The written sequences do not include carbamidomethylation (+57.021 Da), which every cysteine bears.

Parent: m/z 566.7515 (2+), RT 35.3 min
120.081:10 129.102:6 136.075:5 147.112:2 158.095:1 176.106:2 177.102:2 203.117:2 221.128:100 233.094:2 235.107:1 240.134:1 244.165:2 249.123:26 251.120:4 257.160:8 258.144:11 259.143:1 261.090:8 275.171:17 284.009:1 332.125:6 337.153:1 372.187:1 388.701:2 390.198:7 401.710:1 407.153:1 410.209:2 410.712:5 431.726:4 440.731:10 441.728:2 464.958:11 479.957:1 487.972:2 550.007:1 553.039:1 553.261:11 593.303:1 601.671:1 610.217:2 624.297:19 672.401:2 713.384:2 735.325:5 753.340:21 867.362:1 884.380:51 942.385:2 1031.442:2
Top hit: TFMEAYDQK
How sure: 99%
Next best: n/a
Modifications: none | Formula: C50H73N11O17S | Error: -2.0 ppm | Intensity explained: 82% | Organism: Homo sapiens | Precursor neutral mass: 1131.488 Da
Fragment matches:
imm F: 120.081
y1-H2O: 129.102
imm Y: 136.075
y1: 147.112
a2: 221.128
int(ME-CO): 233.094
int(AY): 235.107
b2: 249.123
y2-H2O: 257.160
y2-NH3: 258.144
int(ME): 261.090
y2: 275.171
int(MEA): 332.125
y3-H2O: 372.187
y3: 390.198
int(YDQ): 407.153
y4: 553.261
y5: 624.297
y6-H2O: 735.325
y6: 753.340
y7: 884.380
y8: 1031.442

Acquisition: The biological source of the sample is Homo sapiens. Fragmentation was done with HCD.